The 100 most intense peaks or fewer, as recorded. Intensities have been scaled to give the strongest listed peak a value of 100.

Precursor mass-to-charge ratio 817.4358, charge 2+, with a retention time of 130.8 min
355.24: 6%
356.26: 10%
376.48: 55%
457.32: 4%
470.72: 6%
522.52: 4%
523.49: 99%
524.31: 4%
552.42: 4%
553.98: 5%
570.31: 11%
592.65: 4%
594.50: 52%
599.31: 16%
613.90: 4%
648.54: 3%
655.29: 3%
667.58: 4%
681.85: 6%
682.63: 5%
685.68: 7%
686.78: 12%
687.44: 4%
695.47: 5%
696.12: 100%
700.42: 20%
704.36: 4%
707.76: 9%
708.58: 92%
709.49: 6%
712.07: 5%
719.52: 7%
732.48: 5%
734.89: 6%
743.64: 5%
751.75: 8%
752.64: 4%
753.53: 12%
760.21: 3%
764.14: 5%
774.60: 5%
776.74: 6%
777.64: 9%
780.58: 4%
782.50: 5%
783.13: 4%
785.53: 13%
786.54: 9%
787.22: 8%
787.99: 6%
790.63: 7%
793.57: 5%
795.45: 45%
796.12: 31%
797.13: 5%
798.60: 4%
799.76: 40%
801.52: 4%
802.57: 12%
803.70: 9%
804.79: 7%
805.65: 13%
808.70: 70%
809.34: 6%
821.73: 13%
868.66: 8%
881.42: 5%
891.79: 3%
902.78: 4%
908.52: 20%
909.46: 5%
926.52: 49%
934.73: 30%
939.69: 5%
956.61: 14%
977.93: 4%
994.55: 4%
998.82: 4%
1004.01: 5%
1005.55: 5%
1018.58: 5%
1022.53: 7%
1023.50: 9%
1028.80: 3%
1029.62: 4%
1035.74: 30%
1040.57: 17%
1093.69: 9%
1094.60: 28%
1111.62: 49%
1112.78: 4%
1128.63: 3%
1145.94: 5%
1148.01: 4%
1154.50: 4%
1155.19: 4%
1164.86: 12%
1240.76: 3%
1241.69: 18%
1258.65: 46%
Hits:
1) GADPEETILNAFK(+229.16) (99%)
Modified residues: a TMT 6/10/11-plex tag on K13
Formula: C70[13C]4H117N16[15N]O24
Theoretical neutral mass: 1632.8562 Da
Error: +0.5 ppm
Explained intensity: 66%
Backbone bonds with an ion: 10 of 12
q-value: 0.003
From protein: Myosin regulatory light chain 2, ventricular/cardiac muscle isoform (Myl2, P51667)
Measured neutral mass: 1632.857 Da
Order not fixed by the main ion series: G1-A2, P4-E5
Peak assignments:
376.48	y1
523.49	y2
594.50	y3
708.58	y4
821.73	y5
934.73	y6
1035.74	y7
1164.86	y8
696.12	y10^2+
753.53	y11^2+
599.31	b6
700.42	b7
926.52	b9
1040.57	b10
1111.62	b11
1258.65	b12
795.45	b8-H2O
908.52	b9-H2O
1022.53	b10-H2O
1023.50	b10-NH3
1093.69	b11-H2O
1094.60	b11-NH3
1240.76	b12-H2O
1241.69	b12-NH3
808.70	parent-H2O^2+
524.31	y2 13C
709.49	y4 13C
909.46	b9-H2O 13C
1112.78	b11 13C

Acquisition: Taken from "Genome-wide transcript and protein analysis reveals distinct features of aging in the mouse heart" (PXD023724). Sample: Mus musculus. Recorded for this sample: strain: Diversity Outbred; material: heart; mixed in run: 10 mice of ages 6, 12 and 18 months, both sexes. enzyme=trypsin. Instrument and fragmentation method: Orbitrap Fusion, CID. Fragment m/z values are accurate only to about 0.5.